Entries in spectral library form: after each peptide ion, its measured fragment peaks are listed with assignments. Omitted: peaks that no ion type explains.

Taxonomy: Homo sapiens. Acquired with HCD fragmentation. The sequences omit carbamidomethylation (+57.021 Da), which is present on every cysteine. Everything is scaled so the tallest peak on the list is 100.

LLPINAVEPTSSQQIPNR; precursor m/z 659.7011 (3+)
m/z=171.1138 intensity=7.0 annotation=internal-AV
m/z=175.1199 intensity=8.5 annotation=y1
m/z=183.1503 intensity=13.6 annotation=internal-LP-CO
m/z=186.0883 intensity=3.1 annotation=internal-NA
m/z=199.1092 intensity=5.6 annotation=internal-PT
m/z=199.1818 intensity=25.9 annotation=a2
m/z=211.1454 intensity=9.1 annotation=internal-LP
m/z=216.0988 intensity=5.7 annotation=internal-SQ
m/z=227.1767 intensity=12.1 annotation=b2
m/z=285.1563 intensity=6.2 annotation=internal-NAV
m/z=289.1635 intensity=2.8 annotation=y2
m/z=325.1890 intensity=16.1 annotation=internal-PIN
m/z=344.1575 intensity=2.9 annotation=internal-SQQ
m/z=369.1885 intensity=8.3 annotation=y3-NH3
m/z=386.2168 intensity=100.0 annotation=y3
m/z=396.2265 intensity=22.9 annotation=internal-PINA
m/z=414.2043 intensity=3.8 annotation=internal-NAVE
m/z=495.2955 intensity=15.7 annotation=internal-PINAV
m/z=499.3021 intensity=29.3 annotation=y4
m/z=501.2331 intensity=4.9 annotation=internal-PTSSQ
m/z=555.7867 intensity=3.3 annotation=y10-NH3^2
m/z=564.2973 intensity=15.0 annotation=y10^2
m/z=610.3345 intensity=3.6 annotation=y5-NH3
m/z=622.4001 intensity=5.7 annotation=b6
m/z=624.3386 intensity=32.9 annotation=internal-PINAVE
m/z=627.3618 intensity=33.2 annotation=y5
m/z=755.4204 intensity=13.1 annotation=y6
m/z=842.4523 intensity=15.0 annotation=y7
m/z=850.5096 intensity=4.6 annotation=b8
m/z=912.4617 intensity=2.7 annotation=y8-NH3
m/z=929.4859 intensity=19.9 annotation=y8
m/z=1030.5269 intensity=6.9 annotation=y9
m/z=1109.5745 intensity=3.8 annotation=y10-H2O
m/z=1110.5825 intensity=3.8 annotation=y10-H2O iso1
m/z=1127.5873 intensity=23.1 annotation=y10
m/z=1256.6309 intensity=6.2 annotation=y11
Estimated probability: 0.99

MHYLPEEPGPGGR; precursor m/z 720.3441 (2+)
m/z=110.0720 intensity=4.4 annotation=H immonium
m/z=241.1126 intensity=7.3 annotation=a2
m/z=269.1076 intensity=69.3 annotation=b2
m/z=273.1357 intensity=1.4 annotation=internal-HY-CO
m/z=301.1316 intensity=5.0 annotation=internal-HY
m/z=386.2168 intensity=1.7 annotation=y4
m/z=414.1608 intensity=3.7 annotation=b3-H2O
m/z=414.2158 intensity=2.4 annotation=internal-HYL
m/z=432.1715 intensity=77.0 annotation=b3
m/z=448.2189 intensity=1.4 annotation=y9^2
m/z=510.2205 intensity=1.4 annotation=internal-PEEPG
m/z=517.2604 intensity=6.1 annotation=a4
m/z=523.2655 intensity=2.0 annotation=y6-NH3
m/z=540.2909 intensity=25.7 annotation=y6
m/z=545.2562 intensity=13.9 annotation=b4
m/z=654.8237 intensity=9.7 annotation=y12^2
m/z=669.3352 intensity=8.1 annotation=y7
m/z=798.3773 intensity=3.5 annotation=y8
m/z=878.4039 intensity=1.9 annotation=y9-NH3
m/z=895.4301 intensity=100.0 annotation=y9
m/z=1008.5140 intensity=29.6 annotation=y10
m/z=1171.5789 intensity=50.3 annotation=y11
Estimated probability: 0.99

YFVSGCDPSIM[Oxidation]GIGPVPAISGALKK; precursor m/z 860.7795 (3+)
m/z=120.0810 intensity=48.8 annotation=F immonium
m/z=127.0868 intensity=3.6 annotation=internal-GP-CO
m/z=129.1027 intensity=21.6 annotation=y1-H2O
m/z=136.0759 intensity=74.9 annotation=Y immonium
m/z=143.1182 intensity=9.3 annotation=internal-GI-CO
m/z=147.1131 intensity=8.8 annotation=y1
m/z=155.0816 intensity=24.4 annotation=internal-GP
m/z=169.0968 intensity=4.9 annotation=internal-PA
m/z=171.1117 intensity=3.4 annotation=internal-GI
m/z=187.1079 intensity=5.0 annotation=internal-VS
m/z=201.1235 intensity=3.5 annotation=internal-SI
m/z=205.0650 intensity=4.6 annotation=internal-M[Oxidation]G
m/z=228.1341 intensity=4.8 annotation=internal-GIG
m/z=242.1499 intensity=4.9 annotation=internal-GAL
m/z=254.1509 intensity=7.4 annotation=internal-GPV
m/z=275.2067 intensity=8.5 annotation=y2
m/z=282.1817 intensity=3.5 annotation=internal-PAI
m/z=283.1443 intensity=100.0 annotation=a2
m/z=311.1388 intensity=72.3 annotation=b2
m/z=318.1487 intensity=4.5 annotation=internal-IM[Oxidation]G
m/z=410.2079 intensity=3.9 annotation=b3
m/z=442.7822 intensity=21.9 annotation=y9^2
m/z=497.2720 intensity=9.3 annotation=internal-PAISGA
m/z=516.3484 intensity=4.0 annotation=y5
m/z=603.3821 intensity=18.0 annotation=y6
m/z=716.4672 intensity=3.7 annotation=y7
m/z=787.5060 intensity=3.7 annotation=y8
m/z=829.3234 intensity=9.0 annotation=b7
m/z=876.5123 intensity=16.2 annotation=y18^2
m/z=884.5591 intensity=77.5 annotation=y9
m/z=1080.6825 intensity=26.1 annotation=y11
m/z=1137.7019 intensity=72.4 annotation=y12
m/z=1307.8167 intensity=14.5 annotation=y14
m/z=1390.8367 intensity=4.2 annotation=y15-CH4SO
m/z=1454.8357 intensity=11.5 annotation=y15
Estimated probability: 0.99

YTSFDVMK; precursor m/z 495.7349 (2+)
m/z=120.0814 intensity=13.5 annotation=F immonium
m/z=129.1026 intensity=11.1 annotation=y1-H2O
m/z=130.0868 intensity=4.4 annotation=y1-NH3
m/z=136.0761 intensity=100.0 annotation=Y immonium
m/z=147.1131 intensity=10.7 annotation=y1
m/z=207.1138 intensity=4.2 annotation=internal-SF-CO
m/z=235.1087 intensity=5.1 annotation=internal-SF
m/z=237.1241 intensity=45.6 annotation=a2
m/z=247.1084 intensity=8.0 annotation=b2-H2O
m/z=263.1034 intensity=3.7 annotation=internal-FD
m/z=265.1188 intensity=12.6 annotation=b2
m/z=278.1540 intensity=21.7 annotation=y2
m/z=350.1357 intensity=22.4 annotation=internal-SFD
m/z=362.1704 intensity=1.6 annotation=internal-FDV
m/z=377.2225 intensity=10.0 annotation=y3
m/z=449.2055 intensity=10.5 annotation=internal-SFDV
m/z=451.1846 intensity=5.8 annotation=internal-TSFD
m/z=487.2228 intensity=1.5 annotation=precursor-NH3^2
m/z=492.2525 intensity=9.9 annotation=y4
m/z=639.3166 intensity=9.3 annotation=y5
m/z=708.3342 intensity=1.7 annotation=y6-H2O
m/z=726.3502 intensity=69.4 annotation=y6
m/z=827.3994 intensity=38.4 annotation=y7
Estimated probability: 0.99